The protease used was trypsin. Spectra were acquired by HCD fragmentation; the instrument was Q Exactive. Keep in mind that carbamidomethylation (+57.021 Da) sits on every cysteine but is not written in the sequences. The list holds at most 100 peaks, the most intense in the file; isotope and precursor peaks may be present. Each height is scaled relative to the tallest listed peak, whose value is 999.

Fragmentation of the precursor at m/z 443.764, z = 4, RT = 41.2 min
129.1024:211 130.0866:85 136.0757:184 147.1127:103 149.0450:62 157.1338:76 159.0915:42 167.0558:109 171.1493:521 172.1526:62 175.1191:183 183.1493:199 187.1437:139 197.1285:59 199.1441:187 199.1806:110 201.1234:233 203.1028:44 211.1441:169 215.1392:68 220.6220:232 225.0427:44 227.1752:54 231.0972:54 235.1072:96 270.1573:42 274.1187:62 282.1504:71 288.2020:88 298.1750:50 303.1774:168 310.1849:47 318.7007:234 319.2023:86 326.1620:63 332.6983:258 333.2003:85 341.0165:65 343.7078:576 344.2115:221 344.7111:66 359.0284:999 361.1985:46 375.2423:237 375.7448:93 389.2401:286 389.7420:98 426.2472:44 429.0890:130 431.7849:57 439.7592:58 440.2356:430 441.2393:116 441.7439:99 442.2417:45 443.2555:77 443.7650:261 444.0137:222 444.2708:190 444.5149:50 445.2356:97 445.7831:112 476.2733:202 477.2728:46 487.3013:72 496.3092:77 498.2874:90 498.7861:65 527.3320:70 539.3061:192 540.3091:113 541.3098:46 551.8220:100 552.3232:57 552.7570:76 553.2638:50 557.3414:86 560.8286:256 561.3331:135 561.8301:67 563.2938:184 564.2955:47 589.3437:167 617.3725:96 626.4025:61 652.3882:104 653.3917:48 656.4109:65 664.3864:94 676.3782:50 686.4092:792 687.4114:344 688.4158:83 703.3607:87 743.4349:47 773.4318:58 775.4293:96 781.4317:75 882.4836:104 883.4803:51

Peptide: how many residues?
Residues: 14.

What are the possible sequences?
{"RKLEHLITELVHQR": "99%"}

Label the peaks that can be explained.
175.1191	y1+
220.6220	y3++
270.1573	y4++
303.1774	y2+
332.6983	b5++
333.2003	b5++ iso1
389.2401	b6++
389.7420	b6++ iso1
440.2356	y3+
441.2393	y3+ iso1
442.2417	y3+ iso2
443.7650	precursor++++
444.0137	precursor++++ iso1
445.7831	b7++
487.3013	b8-H2O++
496.3092	b8++
498.2874	y8++
498.7861	y8++ iso1
527.3320	b4+
539.3061	y4+
540.3091	y4+ iso1
541.3098	y4+ iso2
551.8220	b9-H2O++
552.3232	b9-H2O++ iso1
560.8286	b9++
561.3331	b9++ iso1
561.8301	b9++ iso2
617.3725	b10++
652.3882	y5+
653.3917	y5+ iso1
664.3864	b5+
781.4317	y6+
882.4836	y7+
883.4803	y7+ iso1

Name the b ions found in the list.
b4, b5, b6, b7, b8, b9 and b10.

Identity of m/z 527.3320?
Peak at m/z 527.3320, assigned b4+: the first 4 residues (RKLE), charge 1+.

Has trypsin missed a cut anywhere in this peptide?
Cleavage did not occur after R1 and K2; the total is 2.